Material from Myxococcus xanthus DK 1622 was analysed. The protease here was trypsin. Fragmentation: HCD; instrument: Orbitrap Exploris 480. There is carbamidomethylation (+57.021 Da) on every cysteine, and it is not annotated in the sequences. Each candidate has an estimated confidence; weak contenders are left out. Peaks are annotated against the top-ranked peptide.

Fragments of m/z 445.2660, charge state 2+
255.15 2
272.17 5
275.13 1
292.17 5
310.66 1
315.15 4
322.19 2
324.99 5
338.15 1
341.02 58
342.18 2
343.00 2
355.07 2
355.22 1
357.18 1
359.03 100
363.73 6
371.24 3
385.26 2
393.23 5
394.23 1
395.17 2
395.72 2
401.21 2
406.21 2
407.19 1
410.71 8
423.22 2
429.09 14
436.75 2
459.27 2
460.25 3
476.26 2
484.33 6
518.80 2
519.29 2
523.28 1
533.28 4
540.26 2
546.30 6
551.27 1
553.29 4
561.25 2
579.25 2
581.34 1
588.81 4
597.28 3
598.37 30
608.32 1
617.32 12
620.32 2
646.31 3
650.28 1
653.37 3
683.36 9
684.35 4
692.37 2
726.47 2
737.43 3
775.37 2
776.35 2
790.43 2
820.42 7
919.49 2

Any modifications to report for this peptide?
The answer is no.

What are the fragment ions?
272.17 -> y2 +PR, 371.24 -> y3 +V, 484.33 -> y4 +L, 598.37 -> y5 +N, 726.47 -> y6 +K, 363.73 -> y6++, 292.17 -> b2 +YK, 406.21 -> b3 +N, 519.29 -> b4 +L, 255.15 -> y2-NH3, 581.34 -> y5-NH3, 355.22 -> y6-NH3++, 436.75 -> precursor-NH3++

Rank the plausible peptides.
YKNLVPR
Confidence in the match: near certain
Probably co-isolated: AEHGPSASGM[Oxidation]AFR (3+, m/z 445.20): 322.19 -> y2, 338.15 -> b3, 393.23 -> y3, 395.17 -> b4, 540.26 -> y4, 579.25 -> b6, 597.28 -> y5